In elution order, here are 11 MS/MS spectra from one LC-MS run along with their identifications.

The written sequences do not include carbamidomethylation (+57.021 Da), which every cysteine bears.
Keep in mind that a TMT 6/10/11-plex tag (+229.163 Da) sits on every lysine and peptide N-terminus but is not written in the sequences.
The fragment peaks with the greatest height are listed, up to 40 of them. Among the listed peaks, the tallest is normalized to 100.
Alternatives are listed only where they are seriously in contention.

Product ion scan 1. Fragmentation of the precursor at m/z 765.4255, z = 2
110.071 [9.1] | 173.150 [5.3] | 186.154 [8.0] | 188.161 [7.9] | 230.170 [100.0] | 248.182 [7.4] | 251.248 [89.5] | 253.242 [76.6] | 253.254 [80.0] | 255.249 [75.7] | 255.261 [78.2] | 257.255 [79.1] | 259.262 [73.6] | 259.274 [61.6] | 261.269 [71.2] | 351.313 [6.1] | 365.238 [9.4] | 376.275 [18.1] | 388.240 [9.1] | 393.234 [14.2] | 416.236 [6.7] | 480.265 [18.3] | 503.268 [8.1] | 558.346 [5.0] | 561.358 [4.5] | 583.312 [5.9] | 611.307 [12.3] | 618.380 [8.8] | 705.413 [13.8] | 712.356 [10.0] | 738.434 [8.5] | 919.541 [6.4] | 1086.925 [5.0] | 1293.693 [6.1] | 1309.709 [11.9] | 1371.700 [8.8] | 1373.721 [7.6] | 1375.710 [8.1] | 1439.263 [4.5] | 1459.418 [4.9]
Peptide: YSMTLSGGQK
Match confidence: strong, 90%
Organism: Mytilus galloprovincialis | Stretches of unproven order: G8-Q9
Fragment ions: {"230.17": "tag ion", "480.27": "b2", "376.28": "y1", "393.23": "b1", "705.41": "y5", "611.31": "b3", "712.36": "b4", "365.24": "a1", "618.38": "y4", "919.54": "y7", "583.31": "a3", "561.36": "y3"}

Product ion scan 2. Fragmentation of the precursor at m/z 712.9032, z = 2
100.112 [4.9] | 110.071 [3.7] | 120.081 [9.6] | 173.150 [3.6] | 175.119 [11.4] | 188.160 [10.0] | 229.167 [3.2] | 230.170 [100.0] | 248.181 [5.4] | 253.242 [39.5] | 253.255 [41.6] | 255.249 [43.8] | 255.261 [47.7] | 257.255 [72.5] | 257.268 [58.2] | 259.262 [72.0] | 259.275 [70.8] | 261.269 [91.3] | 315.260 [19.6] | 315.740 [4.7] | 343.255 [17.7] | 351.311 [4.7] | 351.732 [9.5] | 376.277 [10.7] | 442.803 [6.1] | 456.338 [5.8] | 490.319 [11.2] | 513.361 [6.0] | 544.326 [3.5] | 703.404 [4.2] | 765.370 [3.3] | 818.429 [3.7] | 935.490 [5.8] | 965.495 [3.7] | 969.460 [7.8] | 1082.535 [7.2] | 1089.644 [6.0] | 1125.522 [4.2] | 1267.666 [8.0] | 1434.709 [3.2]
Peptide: ILGFCDNK
Match confidence: strong, 90%
Organism: Mytilus galloprovincialis | Stretches of unproven order: C5-D6
Fragment ions: {"230.17": "tag ion", "315.26": "a1", "343.26": "b1", "490.32": "y2", "376.28": "y1", "120.08": "imm(F)", "969.46": "y6", "513.36": "b3", "935.49": "b6", "456.34": "b2", "765.37": "y4"}

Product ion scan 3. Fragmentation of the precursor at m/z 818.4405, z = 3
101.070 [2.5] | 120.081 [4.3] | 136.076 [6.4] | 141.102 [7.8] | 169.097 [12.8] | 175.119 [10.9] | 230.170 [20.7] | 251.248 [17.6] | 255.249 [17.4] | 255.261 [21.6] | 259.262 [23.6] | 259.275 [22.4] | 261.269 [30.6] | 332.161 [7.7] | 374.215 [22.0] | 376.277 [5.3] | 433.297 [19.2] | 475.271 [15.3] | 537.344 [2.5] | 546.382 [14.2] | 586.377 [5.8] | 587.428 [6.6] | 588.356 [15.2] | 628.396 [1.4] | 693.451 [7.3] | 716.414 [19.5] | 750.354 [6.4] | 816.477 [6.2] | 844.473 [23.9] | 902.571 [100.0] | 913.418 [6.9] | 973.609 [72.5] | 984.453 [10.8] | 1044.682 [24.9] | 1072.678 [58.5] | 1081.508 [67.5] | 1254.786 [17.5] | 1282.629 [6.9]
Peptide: SASLQQIESSGNNNTFLGK
Match confidence: strong, 90%
Organism: Mytilus galloprovincialis | Stretches of unproven order: S1-S3, I7-T15
Fragment ions: {"844.47": "b6", "230.17": "tag ion", "716.41": "b5", "433.30": "y2", "475.27": "b3", "588.36": "b4", "546.38": "y3", "693.45": "y4", "816.48": "a6", "376.28": "y1", "120.08": "imm(F)", "101.07": "imm(Q)"}

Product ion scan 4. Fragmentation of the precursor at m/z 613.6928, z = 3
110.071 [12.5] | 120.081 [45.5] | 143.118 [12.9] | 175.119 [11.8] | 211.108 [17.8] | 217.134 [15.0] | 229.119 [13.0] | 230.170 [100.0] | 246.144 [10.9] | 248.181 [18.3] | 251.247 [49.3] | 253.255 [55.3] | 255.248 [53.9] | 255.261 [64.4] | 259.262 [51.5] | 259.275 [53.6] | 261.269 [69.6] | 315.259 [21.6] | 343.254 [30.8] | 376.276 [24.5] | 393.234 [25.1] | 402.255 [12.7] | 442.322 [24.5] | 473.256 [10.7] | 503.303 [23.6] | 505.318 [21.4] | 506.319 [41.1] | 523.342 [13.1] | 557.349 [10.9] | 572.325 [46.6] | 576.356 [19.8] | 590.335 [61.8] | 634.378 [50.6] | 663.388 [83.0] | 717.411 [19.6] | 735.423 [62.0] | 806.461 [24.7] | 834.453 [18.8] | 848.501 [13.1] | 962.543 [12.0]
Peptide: YLQTLNTISAEK
Match confidence: very strong, 99%
Organism: Mytilus galloprovincialis | Stretches of unproven order: T7-I8
Fragment ions: {"230.17": "tag ion", "663.39": "y4", "735.42": "b4", "634.38": "b3", "506.32": "b2", "393.23": "b1", "376.28": "y1", "505.32": "y2", "576.36": "y3", "717.41": "b4-18", "848.50": "b5", "962.54": "b6"}

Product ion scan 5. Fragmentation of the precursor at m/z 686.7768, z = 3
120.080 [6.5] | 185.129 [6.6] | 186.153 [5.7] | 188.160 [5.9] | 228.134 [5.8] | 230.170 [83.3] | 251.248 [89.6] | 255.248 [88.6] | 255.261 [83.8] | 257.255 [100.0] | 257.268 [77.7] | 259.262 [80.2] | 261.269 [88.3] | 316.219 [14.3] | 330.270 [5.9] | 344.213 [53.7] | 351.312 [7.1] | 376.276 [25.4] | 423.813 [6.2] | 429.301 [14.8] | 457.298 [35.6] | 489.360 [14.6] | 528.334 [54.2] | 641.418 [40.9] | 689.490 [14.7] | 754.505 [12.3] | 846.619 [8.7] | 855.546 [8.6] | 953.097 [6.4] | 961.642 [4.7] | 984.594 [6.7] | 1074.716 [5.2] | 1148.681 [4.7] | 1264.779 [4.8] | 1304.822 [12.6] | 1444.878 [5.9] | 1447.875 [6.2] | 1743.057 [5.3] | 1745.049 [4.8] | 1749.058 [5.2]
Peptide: NIALITEIDKLK
Match confidence: very strong, 99%
Stretches of unproven order: none
Fragment ions: {"230.17": "tag ion", "528.33": "b3", "344.21": "b1", "641.42": "b4", "457.30": "b2", "376.28": "y1", "429.30": "a2", "489.36": "y2", "316.22": "a1", "1304.82": "y7", "754.51": "b5", "846.62": "y3", "855.55": "b6", "984.59": "b7", "423.81": "y3^2+", "961.64": "y4"}

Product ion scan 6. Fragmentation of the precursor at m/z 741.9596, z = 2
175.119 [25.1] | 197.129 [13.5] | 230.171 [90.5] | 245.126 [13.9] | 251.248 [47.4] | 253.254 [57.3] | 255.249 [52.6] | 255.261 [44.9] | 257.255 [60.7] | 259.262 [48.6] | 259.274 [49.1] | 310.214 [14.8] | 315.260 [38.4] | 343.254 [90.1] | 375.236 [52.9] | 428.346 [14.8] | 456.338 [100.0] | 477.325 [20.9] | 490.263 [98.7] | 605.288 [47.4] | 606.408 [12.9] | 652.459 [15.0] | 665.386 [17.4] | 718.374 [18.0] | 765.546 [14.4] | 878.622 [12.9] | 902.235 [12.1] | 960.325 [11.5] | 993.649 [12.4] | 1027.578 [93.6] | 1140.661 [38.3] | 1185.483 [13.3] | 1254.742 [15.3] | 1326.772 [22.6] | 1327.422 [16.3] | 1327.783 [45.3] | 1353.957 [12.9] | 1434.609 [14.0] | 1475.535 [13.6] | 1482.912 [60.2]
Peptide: LLPVLLDDISR
Match confidence: very strong, 99%
Organism: Mytilus galloprovincialis | Stretches of unproven order: P3-V4, I9-S10
Fragment ions: {"456.34": "b2", "490.26": "y4", "1027.58": "y9", "230.17": "tag ion", "343.25": "b1", "1482.91": "precursor", "375.24": "y3", "605.29": "y5", "315.26": "a1", "1140.66": "y10", "175.12": "y1", "718.37": "y6", "652.46": "b4", "310.21": "LPV internal", "428.35": "a2", "765.55": "b5", "245.13": "y2-17", "197.13": "PV internal", "878.62": "b6", "993.65": "b7"}

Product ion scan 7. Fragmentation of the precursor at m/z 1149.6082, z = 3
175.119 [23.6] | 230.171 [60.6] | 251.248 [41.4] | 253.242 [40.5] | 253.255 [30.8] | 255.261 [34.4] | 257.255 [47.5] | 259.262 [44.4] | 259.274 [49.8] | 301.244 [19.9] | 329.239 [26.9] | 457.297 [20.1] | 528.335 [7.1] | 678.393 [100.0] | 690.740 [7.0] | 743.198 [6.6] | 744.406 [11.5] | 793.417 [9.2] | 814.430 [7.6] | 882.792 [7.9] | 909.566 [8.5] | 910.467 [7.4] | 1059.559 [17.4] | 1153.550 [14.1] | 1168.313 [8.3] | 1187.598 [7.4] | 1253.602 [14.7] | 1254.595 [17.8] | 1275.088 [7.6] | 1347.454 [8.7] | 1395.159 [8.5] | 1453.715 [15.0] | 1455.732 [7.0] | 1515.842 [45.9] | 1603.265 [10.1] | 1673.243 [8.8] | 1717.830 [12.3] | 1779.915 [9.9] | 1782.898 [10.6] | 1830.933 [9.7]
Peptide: VQATDKDIADTLTYSITSGNTDGVFSIR
Match confidence: strong, 90%
Stretches of unproven order: T4-D5, K6-D10, T13-Y14, S15-I16, T17-T21, G23-I27
Fragment ions: {"678.39": "y6", "230.17": "tag ion", "1515.84": "b10", "329.24": "b1", "175.12": "y1", "457.30": "b2", "301.24": "a1", "1453.72": "y14", "1253.60": "y12", "1717.83": "y16", "744.41": "b5", "1830.93": "y17", "793.42": "y7", "528.34": "b3"}

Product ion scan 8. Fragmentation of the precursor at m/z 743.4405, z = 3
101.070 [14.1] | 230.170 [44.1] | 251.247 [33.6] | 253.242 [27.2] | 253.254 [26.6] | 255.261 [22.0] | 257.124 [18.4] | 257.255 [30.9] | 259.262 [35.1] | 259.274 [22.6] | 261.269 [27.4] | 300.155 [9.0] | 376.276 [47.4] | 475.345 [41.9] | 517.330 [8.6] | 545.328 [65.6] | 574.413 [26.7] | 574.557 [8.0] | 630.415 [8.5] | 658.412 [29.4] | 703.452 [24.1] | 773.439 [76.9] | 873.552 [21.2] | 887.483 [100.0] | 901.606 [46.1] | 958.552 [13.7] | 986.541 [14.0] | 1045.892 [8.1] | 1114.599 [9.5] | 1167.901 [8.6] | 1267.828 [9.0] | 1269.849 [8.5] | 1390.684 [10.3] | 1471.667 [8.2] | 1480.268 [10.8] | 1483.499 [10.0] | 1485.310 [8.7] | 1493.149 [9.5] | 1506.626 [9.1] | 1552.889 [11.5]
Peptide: APFIDNVQQLGLEVVK
Match confidence: very strong, 99%
Organism: Mytilus galloprovincialis | Stretches of unproven order: A1-F3, Q9-L10, G11-L12
Fragment ions: {"887.48": "b6", "773.44": "b5", "545.33": "b3", "376.28": "y1", "230.17": "tag ion", "475.35": "y2", "658.41": "b4", "574.41": "y3", "703.45": "y4", "873.55": "y6", "257.12": "QQ internal", "101.07": "imm(Q)", "986.54": "b7", "958.55": "a7", "1552.89": "y12-18", "1114.60": "b8", "300.16": "GLE internal", "517.33": "a3", "630.42": "a4"}

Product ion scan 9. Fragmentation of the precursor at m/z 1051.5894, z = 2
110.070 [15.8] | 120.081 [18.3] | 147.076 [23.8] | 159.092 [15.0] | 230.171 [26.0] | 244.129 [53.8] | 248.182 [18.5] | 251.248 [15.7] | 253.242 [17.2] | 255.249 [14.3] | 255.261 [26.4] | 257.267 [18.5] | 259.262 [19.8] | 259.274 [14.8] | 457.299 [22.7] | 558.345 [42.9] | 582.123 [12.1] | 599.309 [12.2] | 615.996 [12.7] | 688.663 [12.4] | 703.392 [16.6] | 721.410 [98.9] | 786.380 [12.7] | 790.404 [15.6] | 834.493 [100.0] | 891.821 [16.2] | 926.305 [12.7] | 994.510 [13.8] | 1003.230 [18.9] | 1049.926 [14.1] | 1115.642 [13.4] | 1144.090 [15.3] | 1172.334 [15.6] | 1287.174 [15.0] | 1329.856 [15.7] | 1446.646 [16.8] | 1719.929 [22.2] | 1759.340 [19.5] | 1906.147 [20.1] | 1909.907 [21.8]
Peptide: NITYLPSGQQTLLSLPQ
Match confidence: strong, 90%
Stretches of unproven order: N1-I2, P6-L15
Fragment ions: {"834.49": "b5", "721.41": "b4", "244.13": "y2", "558.35": "b3", "230.17": "tag ion", "147.08": "y1", "457.30": "b2", "703.39": "b4-18"}

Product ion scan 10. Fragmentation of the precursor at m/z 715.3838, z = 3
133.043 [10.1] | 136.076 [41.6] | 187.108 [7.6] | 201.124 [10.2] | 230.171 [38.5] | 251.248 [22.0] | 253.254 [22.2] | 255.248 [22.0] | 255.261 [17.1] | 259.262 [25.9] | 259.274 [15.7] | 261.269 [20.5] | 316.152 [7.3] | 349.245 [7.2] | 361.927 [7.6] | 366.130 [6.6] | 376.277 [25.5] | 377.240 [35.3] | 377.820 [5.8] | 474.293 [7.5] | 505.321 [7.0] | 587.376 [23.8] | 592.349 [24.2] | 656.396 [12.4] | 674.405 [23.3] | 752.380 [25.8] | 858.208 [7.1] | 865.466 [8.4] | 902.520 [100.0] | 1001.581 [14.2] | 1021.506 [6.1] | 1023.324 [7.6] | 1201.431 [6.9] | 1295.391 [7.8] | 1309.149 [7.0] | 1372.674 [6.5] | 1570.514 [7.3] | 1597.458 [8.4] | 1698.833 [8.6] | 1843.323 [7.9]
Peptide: FPISLDVYDLCSEK
Match confidence: very strong, 99%
Organism: Mytilus galloprovincialis | Stretches of unproven order: L5-D6, Y8-D9
Fragment ions: {"902.52": "b6", "136.08": "imm(Y)", "230.17": "tag ion", "377.24": "b1", "752.38": "y4", "376.28": "y1", "592.35": "y3", "587.38": "b3", "674.41": "b4", "1001.58": "b7", "656.40": "b4-18", "201.12": "IS internal", "133.04": "imm(C(cam))", "865.47": "y5", "474.29": "b2", "316.15": "SLD internal", "349.25": "a1", "505.32": "y2"}

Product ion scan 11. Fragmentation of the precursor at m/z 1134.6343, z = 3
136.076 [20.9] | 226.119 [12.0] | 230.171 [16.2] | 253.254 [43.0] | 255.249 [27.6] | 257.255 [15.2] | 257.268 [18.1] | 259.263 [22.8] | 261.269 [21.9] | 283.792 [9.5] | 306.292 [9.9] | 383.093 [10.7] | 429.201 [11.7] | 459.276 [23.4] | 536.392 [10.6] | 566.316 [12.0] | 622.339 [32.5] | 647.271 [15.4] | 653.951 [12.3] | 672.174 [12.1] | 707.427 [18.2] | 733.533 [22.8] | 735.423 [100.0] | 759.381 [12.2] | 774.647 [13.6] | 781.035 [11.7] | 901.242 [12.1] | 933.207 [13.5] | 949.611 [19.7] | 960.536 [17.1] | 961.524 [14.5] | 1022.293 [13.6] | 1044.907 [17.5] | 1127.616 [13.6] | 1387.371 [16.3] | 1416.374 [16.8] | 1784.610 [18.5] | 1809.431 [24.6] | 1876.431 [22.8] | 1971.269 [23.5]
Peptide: TGAYLPGAYEEVVDVVNAYVLTDKK
Match confidence: strong, 90%
Stretches of unproven order: T1-A3, P6-A8, Y9-L21, T22-D23
Fragment ions: {"735.42": "b5", "622.34": "b4", "459.28": "b3", "733.53": "y2", "136.08": "imm(Y)", "949.61": "y4", "707.43": "a5", "960.54": "b8", "230.17": "tag ion", "647.27": "PGAYEE internal", "226.12": "PGA internal"}

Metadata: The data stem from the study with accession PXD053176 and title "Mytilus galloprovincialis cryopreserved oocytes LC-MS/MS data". Organism of origin: Mytilus galloprovincialis. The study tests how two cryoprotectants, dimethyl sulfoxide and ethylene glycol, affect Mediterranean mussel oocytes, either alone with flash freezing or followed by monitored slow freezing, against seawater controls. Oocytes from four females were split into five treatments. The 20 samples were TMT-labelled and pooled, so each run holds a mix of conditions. Protein digestion was performed with trypsin. Which instrument? LTQ Orbitrap Elite.